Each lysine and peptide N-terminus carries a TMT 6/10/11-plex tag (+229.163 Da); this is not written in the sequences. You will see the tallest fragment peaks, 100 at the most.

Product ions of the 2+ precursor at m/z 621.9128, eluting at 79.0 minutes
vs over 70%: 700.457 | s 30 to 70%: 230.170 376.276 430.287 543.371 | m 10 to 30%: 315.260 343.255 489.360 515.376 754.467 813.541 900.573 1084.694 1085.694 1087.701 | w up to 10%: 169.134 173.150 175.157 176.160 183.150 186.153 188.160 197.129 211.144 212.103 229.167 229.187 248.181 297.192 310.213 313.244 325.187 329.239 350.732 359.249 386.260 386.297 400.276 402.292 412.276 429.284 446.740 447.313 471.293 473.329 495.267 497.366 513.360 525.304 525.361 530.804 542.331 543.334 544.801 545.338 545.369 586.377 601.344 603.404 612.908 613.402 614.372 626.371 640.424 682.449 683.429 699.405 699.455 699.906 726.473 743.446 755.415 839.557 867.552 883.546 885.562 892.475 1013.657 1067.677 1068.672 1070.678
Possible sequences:
1. LSLPNIK, confident, 99%
Formula: C52[13C]8H105N11[15N]2O14
Share of listed intensity explained: 75%
Source protein: Eukaryotic translation initiation factor 3 subunit D-1 (eIF3d1, Q9VCK0)
Residues: 188-194
Species: Drosophila melanogaster
Observed mass: 1241.811 Da
Order not fixed by the main ion series: none
Assignments:
700.457	y4+
230.170	whole tag
430.287	b2+
543.371	b3+
376.276	y1+
343.255	b1+
900.573	y6+
515.376	a3+
315.260	a1+
489.360	y2+
754.467	b5+
813.541	y5+
603.404	y3+
525.361	b3-H2O+
212.103	int(PN)
867.552	b6+
402.292	a2+
412.276	b2-H2O+
839.557	a6+
325.187	int(LPN)
613.402	p-NH3++
612.908	p-H2O++
683.429	y4-NH3+
726.473	a5+
586.377	y3-NH3+
350.732	y4++
183.150	int(LP-CO)
640.424	b4+
211.144	int(LP)
359.249	y1-NH3+
883.546	y6-NH3+
682.449	y4-H2O+

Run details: Sample source (organism): Drosophila melanogaster. Sample conditions: run type: fraction series; strain: w1118; material: thorax (skeletal muscle), male; mixed conditions: age 1 week and 8 weeks; fraction: 15. The enzyme used for digestion was trypsin. MS/MS on Orbitrap Fusion, fragmentation by HCD.